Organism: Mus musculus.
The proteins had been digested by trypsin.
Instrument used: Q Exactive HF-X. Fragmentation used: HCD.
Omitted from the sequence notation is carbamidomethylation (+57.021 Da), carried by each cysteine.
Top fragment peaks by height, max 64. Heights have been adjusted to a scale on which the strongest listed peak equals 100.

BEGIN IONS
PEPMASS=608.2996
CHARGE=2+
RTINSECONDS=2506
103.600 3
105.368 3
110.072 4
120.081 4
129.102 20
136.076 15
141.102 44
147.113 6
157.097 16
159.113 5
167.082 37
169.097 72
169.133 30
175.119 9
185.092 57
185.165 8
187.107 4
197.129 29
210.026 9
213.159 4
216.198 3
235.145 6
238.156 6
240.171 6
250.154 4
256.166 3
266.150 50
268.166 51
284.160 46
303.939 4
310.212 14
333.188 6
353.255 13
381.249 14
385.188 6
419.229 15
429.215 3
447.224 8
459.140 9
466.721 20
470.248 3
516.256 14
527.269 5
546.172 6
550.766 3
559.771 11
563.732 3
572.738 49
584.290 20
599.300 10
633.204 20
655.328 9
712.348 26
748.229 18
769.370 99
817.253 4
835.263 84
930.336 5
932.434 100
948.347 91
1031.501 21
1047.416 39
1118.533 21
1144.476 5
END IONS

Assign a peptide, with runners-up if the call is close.
1. PSVYGGAGGHGTR [confident]

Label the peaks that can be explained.
immonium H 110.07, immonium Y 136.08, a2 157.10, int(SV-CO) 159.11, b2-H2O 167.08, int(SV-H2O) 169.10, y1 175.12, b2 185.09, int(SV) 187.11, a3 256.17, b3-H2O 266.15, b3 284.16, y3 333.19, y9++ 385.19, a4 419.23, b4-H2O 429.22, b4 447.22, y10++ 466.72, y4 470.25, y11++ 516.26, y5 527.27, y12-H2O++ 550.77, y12++ 559.77, y6 584.29, y7 655.33, y8 712.35, y9 769.37, y10 932.43, y11 1031.50, y12 1118.53

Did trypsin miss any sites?
None were missed.

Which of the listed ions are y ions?
y1, y3, y4, y5, y6, y7, y8, y9, y10, y11 and y12.

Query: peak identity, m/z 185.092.
m/z 185.092 is due to b2, that is, the first 2 residues (PS), charge 1+.